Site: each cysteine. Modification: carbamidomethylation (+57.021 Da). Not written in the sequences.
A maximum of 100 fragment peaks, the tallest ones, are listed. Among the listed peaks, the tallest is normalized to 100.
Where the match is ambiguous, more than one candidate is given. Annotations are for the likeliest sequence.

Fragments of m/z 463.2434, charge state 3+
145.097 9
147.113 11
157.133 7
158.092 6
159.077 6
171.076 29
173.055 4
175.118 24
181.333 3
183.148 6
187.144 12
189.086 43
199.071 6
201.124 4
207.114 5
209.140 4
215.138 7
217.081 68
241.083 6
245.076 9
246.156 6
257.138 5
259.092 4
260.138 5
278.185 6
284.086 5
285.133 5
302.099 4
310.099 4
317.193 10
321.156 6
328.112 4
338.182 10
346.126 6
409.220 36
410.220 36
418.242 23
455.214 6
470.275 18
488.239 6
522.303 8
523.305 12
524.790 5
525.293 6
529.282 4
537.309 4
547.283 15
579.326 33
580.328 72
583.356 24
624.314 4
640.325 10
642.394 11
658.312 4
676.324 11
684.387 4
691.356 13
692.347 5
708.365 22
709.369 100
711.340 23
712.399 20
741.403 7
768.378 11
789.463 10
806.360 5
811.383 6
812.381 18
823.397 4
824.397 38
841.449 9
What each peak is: y_1+ at 175.118; y_2+ at 246.156; y_3+ at 317.193; y_4+ at 418.242; y_5+ at 547.283; y_6+ at 676.324; b_4+ at 470.275; b_5+ at 583.356; b_6+ at 712.399; b_7+ at 841.449; y_1-NH3+ at 158.092; y_6-H2O+ at 658.312
Candidates: {"LREALEEETAAR": "confident, 99%"}
Calculated monoisotopic mass: 1386.7103 Da; Share of listed intensity explained: 17%; Cleavages seen: 8 of 11
Apparently also in the isolation window: TDEGIAYR (2+), giving b_2+ at 217.081; y_2+ at 338.182; b_3+ at 346.126; y_3+ at 409.220; y_4+ at 522.303; y_5+ at 579.326; y_6+ at 708.365; y_7+ at 823.397

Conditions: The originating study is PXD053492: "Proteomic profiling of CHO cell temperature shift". Origin (species): Cricetulus griseus. Recorded for this sample: strain: CHO-K1 (monoclonal antibody producing); material: cells; medium: SFM-II; treatment: 37 °C (no shift). Proteolytic enzyme: trypsin. Acquisition: HCD on Orbitrap Eclipse.